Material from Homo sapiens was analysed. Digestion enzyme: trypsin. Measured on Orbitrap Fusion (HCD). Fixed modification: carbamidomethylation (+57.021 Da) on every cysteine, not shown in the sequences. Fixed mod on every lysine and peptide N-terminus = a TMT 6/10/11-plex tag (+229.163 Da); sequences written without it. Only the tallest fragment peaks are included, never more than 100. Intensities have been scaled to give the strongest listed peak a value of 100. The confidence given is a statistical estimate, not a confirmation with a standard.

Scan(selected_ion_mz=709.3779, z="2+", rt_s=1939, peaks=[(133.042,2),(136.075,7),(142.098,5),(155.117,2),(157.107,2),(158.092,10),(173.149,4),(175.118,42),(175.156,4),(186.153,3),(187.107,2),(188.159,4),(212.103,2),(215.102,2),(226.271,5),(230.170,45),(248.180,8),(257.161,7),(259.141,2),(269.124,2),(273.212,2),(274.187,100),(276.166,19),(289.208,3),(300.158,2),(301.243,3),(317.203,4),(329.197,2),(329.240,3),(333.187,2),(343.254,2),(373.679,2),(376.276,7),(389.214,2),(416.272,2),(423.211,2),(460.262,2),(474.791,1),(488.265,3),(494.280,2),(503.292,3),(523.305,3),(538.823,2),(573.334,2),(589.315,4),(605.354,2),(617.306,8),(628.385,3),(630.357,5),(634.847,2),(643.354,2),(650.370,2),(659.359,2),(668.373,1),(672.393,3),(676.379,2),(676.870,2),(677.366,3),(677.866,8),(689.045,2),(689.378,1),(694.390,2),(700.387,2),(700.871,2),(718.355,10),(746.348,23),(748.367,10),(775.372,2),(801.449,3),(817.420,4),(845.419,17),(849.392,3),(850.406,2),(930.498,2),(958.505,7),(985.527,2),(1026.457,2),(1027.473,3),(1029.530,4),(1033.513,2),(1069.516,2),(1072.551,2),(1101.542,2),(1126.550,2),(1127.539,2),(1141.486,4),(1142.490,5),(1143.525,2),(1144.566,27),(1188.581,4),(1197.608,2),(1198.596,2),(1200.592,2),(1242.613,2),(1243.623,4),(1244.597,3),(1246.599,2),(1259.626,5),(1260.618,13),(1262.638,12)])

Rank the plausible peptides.
SGNEEVLADVR (99%)

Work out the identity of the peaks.
274.187 y2 | 230.170 tag ion | 175.118 y1 | 1144.566 b9 | 746.348 b5 | 845.419 b6 | 718.355 a5 | 158.092 y1-NH3 | 617.306 b4 | 958.505 b7 | 257.161 y2-NH3 | 817.420 a6 | 317.203 b1 | 1029.530 b8 | 1243.623 b10 | 589.315 a4 | 289.208 a1 | 488.265 b3 | 672.393 y6 | 801.449 y7 | 1101.542 y10 | 930.498 y8 | 1127.539 b9-NH3 | 389.214 y3 | 157.107 y1-H2O | 215.102 DV internal | 700.871 precursor-NH3 2+ | 187.107 DV-CO internal | 573.334 y5 | 1126.550 b9-H2O

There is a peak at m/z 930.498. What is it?
m/z: 930.498 | Ion: y8 | Description: the last 8 residues (EEVLADVR), charge 1+

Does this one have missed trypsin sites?
Missed sites: 0.